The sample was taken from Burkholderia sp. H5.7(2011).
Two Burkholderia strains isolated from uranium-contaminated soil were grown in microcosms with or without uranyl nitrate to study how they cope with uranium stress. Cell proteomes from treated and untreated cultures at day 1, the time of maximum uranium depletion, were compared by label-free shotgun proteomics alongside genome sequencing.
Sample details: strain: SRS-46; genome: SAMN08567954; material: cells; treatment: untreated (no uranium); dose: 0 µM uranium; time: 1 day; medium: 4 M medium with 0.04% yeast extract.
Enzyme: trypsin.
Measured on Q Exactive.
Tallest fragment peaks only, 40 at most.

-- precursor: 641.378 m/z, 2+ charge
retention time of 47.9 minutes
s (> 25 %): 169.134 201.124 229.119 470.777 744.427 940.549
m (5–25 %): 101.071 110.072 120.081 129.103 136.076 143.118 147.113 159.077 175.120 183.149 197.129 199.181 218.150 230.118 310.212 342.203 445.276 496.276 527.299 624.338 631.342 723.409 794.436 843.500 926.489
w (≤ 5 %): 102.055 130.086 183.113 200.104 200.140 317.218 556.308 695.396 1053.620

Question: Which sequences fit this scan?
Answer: DLLPVLE[Carbamidomethyl]QVAK
Confidence: 0.90
Other possibilities: none in contention

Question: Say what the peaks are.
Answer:
147.113: y1
218.150: y2
317.218: y3
445.276: y4
631.342: y5
744.427: y6
843.500: y7
940.549: y8
470.777: y8(2+)
229.119: b2
342.203: b3
129.103: y1-H2O
130.086: y1-NH3
200.140: y2-H2O
201.124: a2
169.134: int(PV-CO)
197.129: int(PV)
310.212: int(LPV)
496.276: int(PVLE[Carbamidomethyl])
624.338: int(PVLE[Carbamidomethyl]Q)
723.409: int(PVLE[Carbamidomethyl]QV)
101.071: immonium Q

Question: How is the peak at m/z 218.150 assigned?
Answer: Ion: y2. m/z: 218.150. Corresponds to the last 2 residues (AK), charge 1+.

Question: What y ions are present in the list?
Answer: y1, y2, y3, y4, y5, y6, y7 and y8.